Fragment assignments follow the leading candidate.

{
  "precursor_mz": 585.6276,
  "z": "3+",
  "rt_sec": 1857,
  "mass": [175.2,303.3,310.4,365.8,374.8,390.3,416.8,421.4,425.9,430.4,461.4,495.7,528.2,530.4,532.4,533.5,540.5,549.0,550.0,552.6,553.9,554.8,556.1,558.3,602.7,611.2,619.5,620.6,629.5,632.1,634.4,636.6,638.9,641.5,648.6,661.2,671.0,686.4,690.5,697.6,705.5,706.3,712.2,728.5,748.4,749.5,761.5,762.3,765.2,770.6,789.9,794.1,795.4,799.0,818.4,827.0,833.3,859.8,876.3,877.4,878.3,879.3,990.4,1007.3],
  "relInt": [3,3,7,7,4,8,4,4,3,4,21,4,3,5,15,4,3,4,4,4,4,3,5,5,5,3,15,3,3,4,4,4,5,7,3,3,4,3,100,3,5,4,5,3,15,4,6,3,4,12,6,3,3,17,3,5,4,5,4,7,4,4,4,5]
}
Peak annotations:
175.2  y(1)
303.3  y(2)
390.3  y(3)
461.4  y(4)
532.4  y(5)
533.5  y(5) iso1
619.5  y(6)
620.6  y(6) iso1
641.5  y(11) 2+
748.4  y(7) or b(6)-NH3
765.2  b(6)
770.6  y(13) 2+
799.0  y(14) 2+
877.4  y(8)
878.3  y(8) iso1
Suggested sequence: (cam)-TGEEKYIEESAASKR
ID confidence: 0.70
Close rivals: nothing close
Measured neutral mass: 1753.861 Da

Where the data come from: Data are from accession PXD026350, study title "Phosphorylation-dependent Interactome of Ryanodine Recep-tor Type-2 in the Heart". Source organism: Mus musculus. Sample conditions: material: heart ventricle lysate. Proteolysis: trypsin. Spectra were acquired by CID fragmentation; the instrument was LTQ Orbitrap Discovery. The fragment scans are low resolution (about ±0.5 m/z).